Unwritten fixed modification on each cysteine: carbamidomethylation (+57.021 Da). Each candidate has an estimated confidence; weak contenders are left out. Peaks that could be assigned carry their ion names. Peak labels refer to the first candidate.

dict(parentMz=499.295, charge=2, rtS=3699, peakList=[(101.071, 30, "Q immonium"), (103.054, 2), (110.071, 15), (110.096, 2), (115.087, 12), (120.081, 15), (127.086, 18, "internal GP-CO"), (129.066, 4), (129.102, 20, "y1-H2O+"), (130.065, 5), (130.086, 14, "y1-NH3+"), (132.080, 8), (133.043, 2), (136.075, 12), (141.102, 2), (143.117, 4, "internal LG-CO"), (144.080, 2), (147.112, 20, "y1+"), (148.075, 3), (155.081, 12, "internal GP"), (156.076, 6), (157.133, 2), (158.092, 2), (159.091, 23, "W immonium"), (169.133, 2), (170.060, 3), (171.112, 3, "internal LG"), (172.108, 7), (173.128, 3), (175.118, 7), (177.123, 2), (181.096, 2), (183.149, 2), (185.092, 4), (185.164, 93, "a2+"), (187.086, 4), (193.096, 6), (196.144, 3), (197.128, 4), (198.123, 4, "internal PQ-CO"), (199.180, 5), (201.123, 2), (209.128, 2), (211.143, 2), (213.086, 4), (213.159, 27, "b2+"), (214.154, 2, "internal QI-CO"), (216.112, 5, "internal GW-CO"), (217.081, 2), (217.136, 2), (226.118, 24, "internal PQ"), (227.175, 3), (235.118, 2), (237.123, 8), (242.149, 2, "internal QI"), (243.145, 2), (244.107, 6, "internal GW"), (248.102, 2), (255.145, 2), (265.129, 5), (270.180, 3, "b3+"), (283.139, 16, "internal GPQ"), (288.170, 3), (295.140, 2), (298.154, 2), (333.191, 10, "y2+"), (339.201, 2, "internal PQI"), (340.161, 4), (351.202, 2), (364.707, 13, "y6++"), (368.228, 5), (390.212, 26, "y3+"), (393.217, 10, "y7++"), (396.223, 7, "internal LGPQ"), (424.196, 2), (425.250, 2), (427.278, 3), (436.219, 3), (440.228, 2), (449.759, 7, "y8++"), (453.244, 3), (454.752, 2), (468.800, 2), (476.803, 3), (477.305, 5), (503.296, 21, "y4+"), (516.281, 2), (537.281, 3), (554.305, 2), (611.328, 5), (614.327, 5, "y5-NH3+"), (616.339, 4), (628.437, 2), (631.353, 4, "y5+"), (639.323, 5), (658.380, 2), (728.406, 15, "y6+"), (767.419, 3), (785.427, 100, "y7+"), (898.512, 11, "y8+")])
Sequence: VLGPQIGWK
Confidence: near certain, 99%
Modified residues: none; Molecular formula: C48H76N12O11; Cleavages seen: 8 of 8; Organism: Brugia malayi

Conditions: The sample was prepared from Brugia malayi. The sample: material: microfilariae; time: microfilariae; treatment: PNGase F deglycosylation in 18O water; extract: total tryptic peptides (no enrichment). Protein cleavage by trypsin. Which instrument and fragmentation? Q Exactive and HCD.